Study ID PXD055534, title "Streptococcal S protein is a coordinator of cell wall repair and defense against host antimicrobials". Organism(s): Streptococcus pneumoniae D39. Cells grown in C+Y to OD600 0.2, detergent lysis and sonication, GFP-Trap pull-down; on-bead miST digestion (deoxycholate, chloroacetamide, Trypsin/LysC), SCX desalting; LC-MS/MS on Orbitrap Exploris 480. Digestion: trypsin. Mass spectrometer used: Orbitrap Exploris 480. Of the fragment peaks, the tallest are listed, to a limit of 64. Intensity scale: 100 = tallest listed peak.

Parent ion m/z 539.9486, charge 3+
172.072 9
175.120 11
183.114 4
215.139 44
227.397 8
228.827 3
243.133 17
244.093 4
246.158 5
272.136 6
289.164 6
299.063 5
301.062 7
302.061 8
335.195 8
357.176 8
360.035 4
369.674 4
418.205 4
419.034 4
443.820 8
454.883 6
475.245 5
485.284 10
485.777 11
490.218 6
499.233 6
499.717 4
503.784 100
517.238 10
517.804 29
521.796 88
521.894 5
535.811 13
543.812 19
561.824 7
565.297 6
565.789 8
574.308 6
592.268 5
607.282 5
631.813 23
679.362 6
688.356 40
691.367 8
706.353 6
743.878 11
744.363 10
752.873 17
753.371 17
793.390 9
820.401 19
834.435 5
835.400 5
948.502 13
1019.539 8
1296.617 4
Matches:
- LELDQAKEEVQSTK | almost certain
Chemical formula: C68H116N18O27
Monoisotopic mass: 1616.8257 Da
Precursor mass error: -1.1 ppm
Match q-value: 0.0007
Protein's organism: Streptococcus pneumoniae
Order not shown by the fragments: E9-Q11, S12-K14
Assignments: 335.195 y3 +STK | 691.367 y6 +EVQ | 820.401 y7 +E | 948.502 y8 +K | 1019.539 y9 +A | 574.308 y10(2+) +Q | 631.813 y11(2+) +D | 688.356 y12(2+) +L | 752.873 y13(2+) +E | 243.133 b2 +LE | 565.297 y10-H2O(2+) | 565.789 y10-NH3(2+) | 679.362 y12-H2O(2+) | 743.878 y13-H2O(2+) | 744.363 y13-NH3(2+) | 215.139 a2 | 357.176 int LDQ | 753.371 y13(2+) iso1